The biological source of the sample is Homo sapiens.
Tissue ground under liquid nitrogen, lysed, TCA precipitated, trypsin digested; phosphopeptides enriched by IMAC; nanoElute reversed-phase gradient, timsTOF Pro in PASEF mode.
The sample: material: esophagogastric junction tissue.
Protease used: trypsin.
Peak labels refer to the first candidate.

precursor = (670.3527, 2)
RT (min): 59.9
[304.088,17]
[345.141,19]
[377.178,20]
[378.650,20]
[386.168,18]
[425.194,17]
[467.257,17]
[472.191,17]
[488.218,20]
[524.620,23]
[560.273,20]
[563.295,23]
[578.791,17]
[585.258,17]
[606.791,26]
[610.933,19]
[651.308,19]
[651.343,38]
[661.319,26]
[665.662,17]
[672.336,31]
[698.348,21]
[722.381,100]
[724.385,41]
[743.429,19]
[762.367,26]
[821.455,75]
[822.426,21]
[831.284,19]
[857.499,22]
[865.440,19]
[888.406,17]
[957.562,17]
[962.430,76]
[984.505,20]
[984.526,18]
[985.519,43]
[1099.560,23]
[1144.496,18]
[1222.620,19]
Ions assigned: 651.343 (y5), 672.336 (b7-NH3), 722.381 (y6), 821.455 (y7), 984.505 (y8)
Interpretation: GAINYVATEVFR [probable, 85%]
Calculated monoisotopic mass: 1338.6932 Da
Mass error: -1.8 ppm
Share of listed intensity explained: 25%
Bond coverage: 4 of 11
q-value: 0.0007
Precursor neutral mass: 1338.691 Da
Order not fixed by the main ion series: G1-N4, T8-R12